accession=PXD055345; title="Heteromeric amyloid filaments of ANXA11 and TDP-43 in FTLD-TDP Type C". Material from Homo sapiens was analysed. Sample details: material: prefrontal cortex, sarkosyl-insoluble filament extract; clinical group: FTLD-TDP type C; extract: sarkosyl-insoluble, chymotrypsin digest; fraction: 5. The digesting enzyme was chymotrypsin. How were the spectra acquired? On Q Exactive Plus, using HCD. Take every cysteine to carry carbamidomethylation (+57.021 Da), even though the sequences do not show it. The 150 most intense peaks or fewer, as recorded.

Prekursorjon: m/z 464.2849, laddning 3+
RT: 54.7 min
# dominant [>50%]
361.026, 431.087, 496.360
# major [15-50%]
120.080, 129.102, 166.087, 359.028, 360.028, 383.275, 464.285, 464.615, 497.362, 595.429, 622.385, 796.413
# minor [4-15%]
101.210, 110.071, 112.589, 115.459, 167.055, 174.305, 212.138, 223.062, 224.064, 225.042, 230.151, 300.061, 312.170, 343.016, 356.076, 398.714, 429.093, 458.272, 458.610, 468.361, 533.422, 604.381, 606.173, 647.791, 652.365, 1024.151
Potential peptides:
1. RLILVSGKTKEF: good, 90%
PTMs: none; Chemical formula: C64H111N17O17; Error: -1.1 ppm; Intensity explained: 43%; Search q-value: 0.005; Species: Homo sapiens; Precursor neutral mass: 1389.833 Da; Stretches of unproven order: R1-I3, S6-G7, K8-E11
Fragment assignments:
- immonium F, 120.080
- y1, 166.087
- b3, 383.275
- y7 2+, 398.714
- precursor 3+, 464.285
- precursor 3+ M+1, 464.615
- b4, 496.360
- b4 M+1, 497.362
- b5, 595.429
- b11-H2O 2+, 604.381
- y5, 652.365
- y7, 796.413